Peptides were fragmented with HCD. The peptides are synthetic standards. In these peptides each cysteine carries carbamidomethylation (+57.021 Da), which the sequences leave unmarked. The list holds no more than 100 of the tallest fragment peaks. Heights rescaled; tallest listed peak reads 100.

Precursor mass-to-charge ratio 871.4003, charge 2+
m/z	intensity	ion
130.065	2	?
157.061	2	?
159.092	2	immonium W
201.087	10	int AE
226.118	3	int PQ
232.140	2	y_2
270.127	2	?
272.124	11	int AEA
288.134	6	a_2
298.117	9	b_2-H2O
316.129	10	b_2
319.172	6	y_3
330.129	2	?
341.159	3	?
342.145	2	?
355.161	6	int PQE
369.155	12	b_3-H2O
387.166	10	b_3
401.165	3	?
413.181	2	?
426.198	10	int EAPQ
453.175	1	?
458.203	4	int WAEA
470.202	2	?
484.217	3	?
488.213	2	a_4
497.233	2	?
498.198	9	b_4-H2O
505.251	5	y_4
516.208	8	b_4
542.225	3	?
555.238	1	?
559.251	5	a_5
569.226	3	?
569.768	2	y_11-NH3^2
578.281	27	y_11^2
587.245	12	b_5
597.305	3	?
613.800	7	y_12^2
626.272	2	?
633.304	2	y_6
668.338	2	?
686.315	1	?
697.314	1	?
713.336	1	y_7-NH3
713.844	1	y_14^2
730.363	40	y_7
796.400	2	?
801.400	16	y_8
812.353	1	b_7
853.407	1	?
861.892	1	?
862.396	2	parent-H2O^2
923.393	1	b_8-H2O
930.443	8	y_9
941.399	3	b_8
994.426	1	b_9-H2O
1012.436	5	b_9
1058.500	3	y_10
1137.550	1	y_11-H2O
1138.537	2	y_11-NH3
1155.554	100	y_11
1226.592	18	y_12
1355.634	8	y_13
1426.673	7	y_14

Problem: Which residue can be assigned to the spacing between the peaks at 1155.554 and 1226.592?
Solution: Delta = 71.038; match: alanine (A) (residue mass 71.037).

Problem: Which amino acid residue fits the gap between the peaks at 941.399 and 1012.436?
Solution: Spacing 71.037 -> alanine (A), residue mass 71.037.

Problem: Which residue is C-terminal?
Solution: Arginine (R).

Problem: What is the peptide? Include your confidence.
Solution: EWAEAPQEAPGAWSGR (prob. 99%)